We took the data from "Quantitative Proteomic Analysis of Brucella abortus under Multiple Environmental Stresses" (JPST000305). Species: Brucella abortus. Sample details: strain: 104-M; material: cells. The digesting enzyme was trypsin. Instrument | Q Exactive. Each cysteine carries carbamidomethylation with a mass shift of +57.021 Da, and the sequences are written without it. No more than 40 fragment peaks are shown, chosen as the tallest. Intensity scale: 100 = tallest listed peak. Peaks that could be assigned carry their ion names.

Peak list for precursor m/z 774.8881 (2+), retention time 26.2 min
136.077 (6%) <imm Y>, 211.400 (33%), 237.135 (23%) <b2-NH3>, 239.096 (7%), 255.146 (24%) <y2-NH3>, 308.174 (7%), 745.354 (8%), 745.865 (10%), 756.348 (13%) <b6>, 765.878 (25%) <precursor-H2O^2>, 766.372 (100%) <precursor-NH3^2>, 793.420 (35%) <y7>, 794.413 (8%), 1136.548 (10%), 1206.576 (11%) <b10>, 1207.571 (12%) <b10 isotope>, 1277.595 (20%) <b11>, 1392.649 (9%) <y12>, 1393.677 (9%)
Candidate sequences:
- RPMQQDSSIYAPR | fairly high
Modifications: none
Chemical formula: C65H105N21O21S
Calculated monoisotopic mass: 1547.7515 Da
From protein: Cell division protein FtsZ (ftsZ, Q57C84)
Organism: Brucella abortus